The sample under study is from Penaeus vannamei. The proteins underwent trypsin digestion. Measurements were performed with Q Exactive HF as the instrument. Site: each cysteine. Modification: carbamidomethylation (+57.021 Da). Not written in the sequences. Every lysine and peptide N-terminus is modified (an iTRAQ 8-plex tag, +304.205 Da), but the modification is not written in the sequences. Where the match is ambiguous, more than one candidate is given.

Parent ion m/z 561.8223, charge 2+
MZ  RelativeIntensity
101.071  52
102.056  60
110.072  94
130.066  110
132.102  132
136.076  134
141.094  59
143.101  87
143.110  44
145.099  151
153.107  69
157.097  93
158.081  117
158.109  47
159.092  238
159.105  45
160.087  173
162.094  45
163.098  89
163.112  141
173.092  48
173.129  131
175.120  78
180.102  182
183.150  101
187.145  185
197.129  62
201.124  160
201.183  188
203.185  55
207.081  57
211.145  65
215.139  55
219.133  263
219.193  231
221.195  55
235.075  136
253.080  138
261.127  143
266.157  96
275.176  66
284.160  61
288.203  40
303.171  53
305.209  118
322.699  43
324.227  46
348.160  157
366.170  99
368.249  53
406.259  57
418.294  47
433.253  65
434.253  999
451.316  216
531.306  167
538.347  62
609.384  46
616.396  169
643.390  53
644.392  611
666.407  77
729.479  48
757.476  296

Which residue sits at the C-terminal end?
L/I = leucine or isoleucine.

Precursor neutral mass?
1121.630 Da, the result of (m/z minus 1.00728) times 2.

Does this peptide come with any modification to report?
Yes, namely oxidation on M5.

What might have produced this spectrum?
- EPILM[+15.9949]SL, probability 99%

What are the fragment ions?
132.102 (y1 +L); 219.133 (y2 +S); 366.170 (y3 +M[+15.9949]); 434.253 (b1 +E); 531.306 (b2 +P); 644.392 (b3 +I); 757.476 (b4 +L); 201.124 (y2-H2O); 348.160 (y3-H2O); 406.259 (a1); 616.396 (a3); 729.479 (a4); 324.227 (internal PIL); 102.056 (immonium E)

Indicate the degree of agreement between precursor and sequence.
The error is -0.8 ppm, given a calculated m/z of 561.8227.

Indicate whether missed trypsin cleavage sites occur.
No missed cleavages.